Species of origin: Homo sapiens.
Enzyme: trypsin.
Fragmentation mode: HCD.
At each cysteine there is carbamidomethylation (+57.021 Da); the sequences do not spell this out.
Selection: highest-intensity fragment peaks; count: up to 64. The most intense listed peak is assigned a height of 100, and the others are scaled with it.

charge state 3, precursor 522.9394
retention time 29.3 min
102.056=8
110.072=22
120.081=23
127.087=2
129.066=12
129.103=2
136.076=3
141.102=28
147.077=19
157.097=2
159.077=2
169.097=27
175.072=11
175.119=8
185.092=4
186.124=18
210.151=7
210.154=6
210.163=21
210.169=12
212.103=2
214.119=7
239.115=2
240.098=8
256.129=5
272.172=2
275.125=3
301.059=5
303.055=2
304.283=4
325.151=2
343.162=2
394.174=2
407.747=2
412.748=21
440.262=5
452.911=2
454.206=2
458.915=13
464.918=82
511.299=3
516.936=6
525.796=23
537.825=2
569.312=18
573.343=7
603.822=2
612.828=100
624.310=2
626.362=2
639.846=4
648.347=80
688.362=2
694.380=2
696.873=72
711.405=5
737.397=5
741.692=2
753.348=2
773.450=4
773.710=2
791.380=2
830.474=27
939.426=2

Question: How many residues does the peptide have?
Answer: Its length is 14 residues.

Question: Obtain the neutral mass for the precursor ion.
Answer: 1565.796 Da; that is (m/z − 1.00728) times 3.

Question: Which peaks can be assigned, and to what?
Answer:
Imm-E 102.056
int(PA-CO) 141.102
a_2 147.077
int(SP-CO) 157.097
int(AS) 159.077
int(PA) 169.097
b_2 175.072
y_1 175.119
int(SP) 185.092
int(SPA) 256.129
y_2 272.172
b_4-H2O 325.151
b_4 343.162
y_6++ 412.748
y_12+++ 464.918
precursor-H2O+++ 516.936
y_8++ 525.796
y_9++ 569.312
y_10-H2O++ 603.822
y_10++ 612.828
y_11++ 648.347
y_12-NH3++ 688.362
y_5-NH3 694.380
y_12++ 696.873
y_5 711.405

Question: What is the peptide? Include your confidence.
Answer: SSPASSPELPWRPR
Conf.: very high